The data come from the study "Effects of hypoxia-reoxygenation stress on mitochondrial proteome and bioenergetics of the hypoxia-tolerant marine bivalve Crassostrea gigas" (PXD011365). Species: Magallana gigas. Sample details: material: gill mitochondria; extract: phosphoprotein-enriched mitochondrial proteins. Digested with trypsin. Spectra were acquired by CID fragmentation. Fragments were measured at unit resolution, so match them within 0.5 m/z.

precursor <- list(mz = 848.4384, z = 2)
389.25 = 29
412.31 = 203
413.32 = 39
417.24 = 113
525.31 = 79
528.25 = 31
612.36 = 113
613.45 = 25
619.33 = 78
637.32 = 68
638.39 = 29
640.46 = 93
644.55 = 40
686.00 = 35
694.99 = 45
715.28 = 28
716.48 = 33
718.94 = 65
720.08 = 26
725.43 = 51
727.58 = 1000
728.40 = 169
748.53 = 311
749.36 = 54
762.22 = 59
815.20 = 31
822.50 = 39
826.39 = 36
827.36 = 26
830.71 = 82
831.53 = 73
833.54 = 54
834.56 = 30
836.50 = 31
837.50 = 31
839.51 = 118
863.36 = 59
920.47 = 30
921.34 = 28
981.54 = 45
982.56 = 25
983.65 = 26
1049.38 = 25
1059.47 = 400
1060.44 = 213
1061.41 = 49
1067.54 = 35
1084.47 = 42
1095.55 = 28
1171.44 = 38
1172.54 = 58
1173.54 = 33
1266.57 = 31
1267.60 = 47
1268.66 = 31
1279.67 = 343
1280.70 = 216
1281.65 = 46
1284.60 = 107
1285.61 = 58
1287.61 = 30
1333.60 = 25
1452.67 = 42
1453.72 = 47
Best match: LEC[+71.0371]PSNQQLSLPAPK [90%]
Precursor mass error: -2.3 ppm
Bond coverage: 9 of 14
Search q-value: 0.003
Precursor neutral mass: 1694.862 Da
Residues whose order the peaks leave open: L1-E2, P4-S5, P12-A13, P14-K15
Labelled peaks: a(3) = 389.25; y(4) = 412.31; y(4) isotope = 413.32; b(3) = 417.24; y(5) = 525.31; y(6) = 612.36; y(6) isotope = 613.45; y(12)(2+) = 640.46; b(6) = 715.28; y(7) = 725.43; y(13)(2+) = 727.58; b(7)-NH3 = 826.39; y(8)-NH3 = 836.50; p-H2O(2+) = 839.51; y(9) = 981.54; y(9) isotope = 982.56; b(9)-NH3 = 1067.54; b(9) = 1084.47; y(10) = 1095.55; b(10) = 1171.44; b(11)-H2O = 1266.57; b(11)-NH3 = 1267.60; b(11)-NH3 isotope = 1268.66; y(12) = 1279.67; y(12) isotope = 1280.70; b(11) = 1284.60; b(11) isotope = 1285.61; b(13) = 1452.67; y(13) = 1453.72